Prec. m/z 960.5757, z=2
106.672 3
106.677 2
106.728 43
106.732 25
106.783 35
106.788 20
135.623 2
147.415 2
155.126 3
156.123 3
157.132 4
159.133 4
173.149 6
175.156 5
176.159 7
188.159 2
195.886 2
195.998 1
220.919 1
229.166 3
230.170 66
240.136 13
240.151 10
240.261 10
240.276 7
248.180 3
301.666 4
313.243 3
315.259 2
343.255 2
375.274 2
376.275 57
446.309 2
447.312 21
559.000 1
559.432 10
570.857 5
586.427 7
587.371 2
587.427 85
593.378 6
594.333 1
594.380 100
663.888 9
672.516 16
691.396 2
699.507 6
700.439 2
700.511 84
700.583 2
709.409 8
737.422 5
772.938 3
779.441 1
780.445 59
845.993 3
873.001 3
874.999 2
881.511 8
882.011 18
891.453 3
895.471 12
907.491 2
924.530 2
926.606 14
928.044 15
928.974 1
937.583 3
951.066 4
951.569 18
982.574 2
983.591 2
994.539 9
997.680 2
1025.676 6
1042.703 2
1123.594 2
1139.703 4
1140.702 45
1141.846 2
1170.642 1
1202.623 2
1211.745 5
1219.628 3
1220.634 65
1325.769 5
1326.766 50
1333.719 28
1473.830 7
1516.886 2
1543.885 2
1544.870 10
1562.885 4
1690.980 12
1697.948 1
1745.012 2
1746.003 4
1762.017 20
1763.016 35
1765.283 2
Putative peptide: [TMT6plex]-K[TMT6plex]LPEVDADFAK[TMT6plex], 99%
PTMs: a TMT 6/10/11-plex tag on the N-terminus, a TMT 6/10/11-plex tag on K1 and a TMT 6/10/11-plex tag on K11 | Elemental formula: C80[13C]12H149N16[15N]3O24 | Calculated mass: 1919.1336 Da | Mass error: +1.7 ppm | Matched intensity: 65% | Observed mass: 1919.137 Da
Explained peaks: 594.380 y3, 587.427 b1, 700.511 b2, 230.170 tag ion, 1220.634 y9, 780.445 y5, 376.275 y1, 1326.766 b8, 1140.702 b6, 1333.719 y10, 447.312 y2, 951.569 precursor-H2O²⁺, 672.516 a2, 926.606 b4, 895.471 y6, 559.432 a1, 1544.870 b10, 663.888 b8²⁺, 994.539 y7, 709.409 y4, 1473.830 b9, 1025.676 b5, 737.422 b9²⁺, 1211.745 b7, 570.857 b6²⁺, 772.938 b10²⁺, 691.396 y4-H2O, 997.680 a5, 1202.623 y9-H2O

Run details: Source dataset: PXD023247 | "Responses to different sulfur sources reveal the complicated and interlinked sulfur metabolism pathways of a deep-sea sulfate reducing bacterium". Sample from Oceanidesulfovibrio marinus. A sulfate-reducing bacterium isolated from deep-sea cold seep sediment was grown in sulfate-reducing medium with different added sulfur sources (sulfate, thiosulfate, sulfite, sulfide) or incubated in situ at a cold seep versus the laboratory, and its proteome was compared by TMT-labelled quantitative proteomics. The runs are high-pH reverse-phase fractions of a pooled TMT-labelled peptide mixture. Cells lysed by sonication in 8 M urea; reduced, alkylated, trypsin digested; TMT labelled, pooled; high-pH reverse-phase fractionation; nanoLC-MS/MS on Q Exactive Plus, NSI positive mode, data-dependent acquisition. Sample details: run type: fraction series; strain: CS1; material: cells. Protease used: trypsin. The spectra come from Q Exactive Plus, and fragmentation was by HCD.